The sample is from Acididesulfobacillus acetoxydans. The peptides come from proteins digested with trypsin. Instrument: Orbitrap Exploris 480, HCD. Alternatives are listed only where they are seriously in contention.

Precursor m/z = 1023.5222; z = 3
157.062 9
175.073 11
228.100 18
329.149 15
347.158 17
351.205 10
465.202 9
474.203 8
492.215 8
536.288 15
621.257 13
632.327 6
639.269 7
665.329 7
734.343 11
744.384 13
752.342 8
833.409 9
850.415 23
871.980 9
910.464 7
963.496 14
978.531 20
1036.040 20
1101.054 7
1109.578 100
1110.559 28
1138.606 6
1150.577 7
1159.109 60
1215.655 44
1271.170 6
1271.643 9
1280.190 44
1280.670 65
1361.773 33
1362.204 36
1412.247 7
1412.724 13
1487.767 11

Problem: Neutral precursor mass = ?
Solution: 3067.545 Da, calculated as (m/z − 1.00728) × 3.

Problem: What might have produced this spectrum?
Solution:
  SSATYELVFDNVRVPAENLLGQEGQGFK, 0.99

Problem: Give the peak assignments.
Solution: 157.062: b2-H2O+, 175.073: b2+, 228.100: b3-H2O+, 329.149: b4-H2O+, 347.158: b4+, 351.205: y3+, 465.202: internal-ATYE, 492.215: b5-H2O+, 536.288: y5+, 621.257: b6-H2O+, 639.269: b6+, 665.329: y6+, 734.343: b7-H2O+, 744.384: y14++, 752.342: b7+, 833.409: b8-H2O+, 850.415: y8+, 871.980: y16++, 963.496: y9+, 978.531: y18++, 1036.040: y19++, 1109.578: y20++, 1138.606: b21++, 1159.109: y21++, 1215.655: y22++, 1271.170: y23-H2O++, 1271.643: y23-NH3++, 1280.190: y23++, 1412.247: y25++, 1487.767: y14+

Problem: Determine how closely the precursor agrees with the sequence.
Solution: Calc. m/z 1023.5156, error +6.4 ppm.

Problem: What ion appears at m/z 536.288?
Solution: m/z 536.288 represents y5+, namely the last 5 residues (GQGFK), charge 1+.

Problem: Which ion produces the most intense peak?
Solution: The peak at m/z 1109.578 is the ion y20++, which here means the last 20 residues (FDNVRVPAENLLGQEGQGFK), charge 2+.

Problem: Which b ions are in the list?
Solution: b2, b4, b6, b7 and b21.